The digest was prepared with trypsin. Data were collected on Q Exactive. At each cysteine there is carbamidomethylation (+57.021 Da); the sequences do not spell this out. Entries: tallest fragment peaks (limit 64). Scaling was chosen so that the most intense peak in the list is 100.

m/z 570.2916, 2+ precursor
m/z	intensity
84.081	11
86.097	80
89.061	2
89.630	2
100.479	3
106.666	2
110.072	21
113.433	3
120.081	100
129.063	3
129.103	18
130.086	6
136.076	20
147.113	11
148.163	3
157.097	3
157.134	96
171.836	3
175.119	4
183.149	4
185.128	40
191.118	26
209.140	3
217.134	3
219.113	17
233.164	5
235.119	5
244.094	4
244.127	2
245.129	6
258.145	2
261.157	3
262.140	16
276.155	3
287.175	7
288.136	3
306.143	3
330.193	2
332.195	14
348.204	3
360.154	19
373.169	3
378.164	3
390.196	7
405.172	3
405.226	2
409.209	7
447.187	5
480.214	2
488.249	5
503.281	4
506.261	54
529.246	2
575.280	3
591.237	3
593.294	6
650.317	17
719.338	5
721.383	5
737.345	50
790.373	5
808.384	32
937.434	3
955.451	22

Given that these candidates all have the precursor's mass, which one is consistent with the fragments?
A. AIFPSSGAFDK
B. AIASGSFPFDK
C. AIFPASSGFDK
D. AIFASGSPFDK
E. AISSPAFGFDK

Answer: D (AIFASGSPFDK).

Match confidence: firm
Fragment annotation: 84.081 imm. K-NH3; 86.097 imm. L/I; 120.081 imm. F; 129.103 y1-H2O; 130.086 y1-NH3; 147.113 y1; 157.134 a2; 185.128 b2; 191.118 internal FA-CO; 217.134 internal PF-CO; 219.113 internal FA; 244.127 y2-H2O; 245.129 internal PF; 262.140 y2; 288.136 internal FAS-H2O; 306.143 internal FAS; 332.195 b3; 360.154 internal PFD; 409.209 y3; 447.187 internal SPFD; 488.249 y4-H2O; 506.261 y4; 575.280 y5-H2O; 593.294 y5; 650.317 y6; 719.338 y7-H2O; 737.345 y7; 790.373 y8-H2O; 808.384 y8; 937.434 y9-H2O; 955.451 y9